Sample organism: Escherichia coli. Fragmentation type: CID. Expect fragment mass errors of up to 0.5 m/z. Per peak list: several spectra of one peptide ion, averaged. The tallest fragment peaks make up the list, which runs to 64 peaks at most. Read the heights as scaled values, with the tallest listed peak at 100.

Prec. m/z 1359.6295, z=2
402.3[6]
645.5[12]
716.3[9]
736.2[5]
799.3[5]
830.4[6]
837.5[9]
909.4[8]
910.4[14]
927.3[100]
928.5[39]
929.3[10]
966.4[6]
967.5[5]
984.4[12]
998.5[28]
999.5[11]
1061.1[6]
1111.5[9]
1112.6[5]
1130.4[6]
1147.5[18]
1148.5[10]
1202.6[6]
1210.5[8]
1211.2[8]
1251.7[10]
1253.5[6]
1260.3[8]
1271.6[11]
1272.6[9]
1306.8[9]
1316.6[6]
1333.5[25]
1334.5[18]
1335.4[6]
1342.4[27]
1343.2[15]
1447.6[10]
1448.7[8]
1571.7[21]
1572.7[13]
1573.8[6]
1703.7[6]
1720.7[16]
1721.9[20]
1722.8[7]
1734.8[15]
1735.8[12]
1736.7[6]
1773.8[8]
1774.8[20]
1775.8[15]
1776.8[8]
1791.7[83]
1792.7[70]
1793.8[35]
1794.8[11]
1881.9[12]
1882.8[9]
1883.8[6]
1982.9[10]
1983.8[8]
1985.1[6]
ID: AQVWNHTFYWNC(cam)LAPNAGGEPTGK - 99%
Mods: carbamidomethylation on C12 | Theoretical neutral mass: 2717.2445 Da | Share of listed intensity explained: 72% | Bond coverage: 14 of 23 | Protein's organism: Escherichia coli
Fragment matches:
402.3 y(4)
716.3 y(8)
830.4 y(9) +N
927.3 y(10) +P
998.5 y(11) +A
1111.5 y(12) +L
1271.6 y(13) +C(cam)
1571.7 y(15) +WN
1734.8 y(16) +Y
1881.9 y(17) +F
1982.9 y(18) +T
1210.5 y(21)²⁺ +WNH
1260.3 y(22)²⁺ +V
736.2 b(6)
837.5 b(7) +T
984.4 b(8) +F
1147.5 b(9) +Y
1333.5 b(10) +W
1447.6 b(11) +N
1720.7 b(13) +C(cam)L
1791.7 b(14) +A
909.4 y(10)-H2O
910.4 y(10)-NH3
1253.5 y(13)-H2O
966.4 b(8)-H2O
1130.4 b(9)-NH3
1316.6 b(10)-NH3
1703.7 b(13)-NH3
1773.8 b(14)-H2O
1774.8 b(14)-NH3
999.5 y(11)+i
1112.6 y(12)+i
1148.5 b(9)+i
1272.6 y(13)+i
1334.5 b(10)+i
1448.7 b(11)+i
1572.7 y(15)+i
1735.8 y(16)+i
1775.8 b(14)-NH3+i
1792.7 b(14)+i
1882.8 y(17)+i
1983.8 y(18)+i